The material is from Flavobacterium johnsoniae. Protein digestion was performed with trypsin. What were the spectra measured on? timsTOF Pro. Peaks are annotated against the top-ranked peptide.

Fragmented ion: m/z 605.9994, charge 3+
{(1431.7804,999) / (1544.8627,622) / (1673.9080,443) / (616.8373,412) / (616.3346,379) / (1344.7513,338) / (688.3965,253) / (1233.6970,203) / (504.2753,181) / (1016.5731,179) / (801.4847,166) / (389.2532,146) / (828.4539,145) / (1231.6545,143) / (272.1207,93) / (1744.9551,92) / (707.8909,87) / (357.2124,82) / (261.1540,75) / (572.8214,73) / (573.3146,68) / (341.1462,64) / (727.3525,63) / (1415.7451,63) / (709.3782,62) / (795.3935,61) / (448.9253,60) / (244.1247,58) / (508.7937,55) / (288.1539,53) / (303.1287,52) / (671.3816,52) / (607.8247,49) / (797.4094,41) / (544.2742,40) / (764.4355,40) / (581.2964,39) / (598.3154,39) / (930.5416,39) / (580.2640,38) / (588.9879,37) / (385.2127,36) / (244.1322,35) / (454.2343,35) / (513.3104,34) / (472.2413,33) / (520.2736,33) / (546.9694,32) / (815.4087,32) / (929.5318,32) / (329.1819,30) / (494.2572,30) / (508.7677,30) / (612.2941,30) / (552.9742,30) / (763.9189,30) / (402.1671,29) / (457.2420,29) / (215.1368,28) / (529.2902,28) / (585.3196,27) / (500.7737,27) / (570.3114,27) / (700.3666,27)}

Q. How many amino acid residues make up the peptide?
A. The peptide is 17 residues long.

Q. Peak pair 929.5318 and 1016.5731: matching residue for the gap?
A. The match is serine (S): gap 87.0413, residue mass 87.0320.

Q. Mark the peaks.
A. 261.1540 y2 +NK, 389.2532 y3 +K, 504.2753 y4 +D, 688.3965 y6 +AL, 801.4847 y7 +L, 929.5318 y8 +Q, 1016.5731 y9 +S, 508.7937 y9 2+, 572.8214 y10 2+ +Q, 1231.6545 y11 +S, 616.3346 y11 2+, 1344.7513 y12 +I, 1431.7804 y13 +S, 1544.8627 y14 +I, 1673.9080 y15 +E, 1744.9551 y16 +A, 272.1207 b3 +AAE, 385.2127 b4 +I, 472.2413 b5 +S, 585.3196 b6 +I, 671.3816 y6-NH3, 607.8247 y11-NH3 2+, 707.8909 y13-NH3 2+, 763.9189 y14-H2O 2+, 764.4355 y14-NH3 2+, 828.4539 y15-H2O 2+, 454.2343 b5-H2O, 244.1322 a3, 357.2124 a4, 288.1539 SIS internal, 303.1287 SQS internal, 329.1819 ISQ internal, 457.2420 QSQL internal, 616.8373 y11 2+ 13C

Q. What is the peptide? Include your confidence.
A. AAEISISQSQLALDKNK
Certainty: firm, 99%
Not ruled out: none close

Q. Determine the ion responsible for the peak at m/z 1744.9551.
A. m/z 1744.9551 is labelled y16, which refers to the last 16 residues (AEISISQSQLALDKNK), charge 1+.

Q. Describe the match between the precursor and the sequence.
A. Referenced to the computed m/z of 605.9985, the error is +1.4 ppm.

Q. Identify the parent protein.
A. Outer membrane protein TolC (SAMN05444388_104238, A0A1M5MND3), residues 307 to 323.